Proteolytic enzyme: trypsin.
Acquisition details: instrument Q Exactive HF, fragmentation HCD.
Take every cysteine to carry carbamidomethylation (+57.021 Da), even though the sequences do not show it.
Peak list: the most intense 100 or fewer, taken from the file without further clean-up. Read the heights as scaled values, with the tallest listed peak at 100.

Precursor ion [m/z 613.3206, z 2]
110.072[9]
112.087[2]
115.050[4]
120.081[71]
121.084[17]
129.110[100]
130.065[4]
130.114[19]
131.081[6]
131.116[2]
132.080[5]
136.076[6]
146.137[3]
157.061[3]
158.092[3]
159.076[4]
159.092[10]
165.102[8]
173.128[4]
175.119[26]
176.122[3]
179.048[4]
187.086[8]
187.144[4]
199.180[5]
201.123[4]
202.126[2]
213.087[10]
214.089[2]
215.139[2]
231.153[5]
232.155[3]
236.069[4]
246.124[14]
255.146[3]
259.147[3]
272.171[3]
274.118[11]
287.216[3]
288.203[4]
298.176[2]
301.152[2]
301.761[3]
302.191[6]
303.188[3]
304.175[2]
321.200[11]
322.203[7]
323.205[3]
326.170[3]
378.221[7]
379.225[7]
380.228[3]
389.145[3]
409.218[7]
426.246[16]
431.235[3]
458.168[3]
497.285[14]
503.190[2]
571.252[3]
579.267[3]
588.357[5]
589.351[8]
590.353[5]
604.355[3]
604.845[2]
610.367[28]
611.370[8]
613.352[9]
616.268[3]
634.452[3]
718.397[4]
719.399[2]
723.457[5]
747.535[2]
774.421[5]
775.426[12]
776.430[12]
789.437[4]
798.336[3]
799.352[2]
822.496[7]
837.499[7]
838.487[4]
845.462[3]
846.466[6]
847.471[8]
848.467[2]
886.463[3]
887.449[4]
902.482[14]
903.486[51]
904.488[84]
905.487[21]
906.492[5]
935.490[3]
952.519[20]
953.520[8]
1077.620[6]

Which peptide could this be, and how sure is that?
SWDNILAPGPR (very strong, 99%)

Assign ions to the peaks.
175.119 y1; 272.171 y2; 426.246 y4; 497.285 y5; 610.367 y6; 723.457 y7; 837.499 y8; 952.519 y9; 274.118 b2; 389.145 b3; 503.190 b4; 616.268 b5; 158.092 y1-NH3; 255.146 y2-NH3; 409.218 y4-NH3; 935.490 y9-NH3; 246.124 a2; 112.087 imm. R-NH3; 159.092 imm. W; 176.122 y1 M+1; 611.370 y6 M+1; 953.520 y9 M+1

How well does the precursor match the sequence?
Against the calculated m/z of 613.3198, the error is +1.2 ppm.

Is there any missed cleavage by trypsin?
Count: 0.

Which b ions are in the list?
b2, b3, b4 and b5.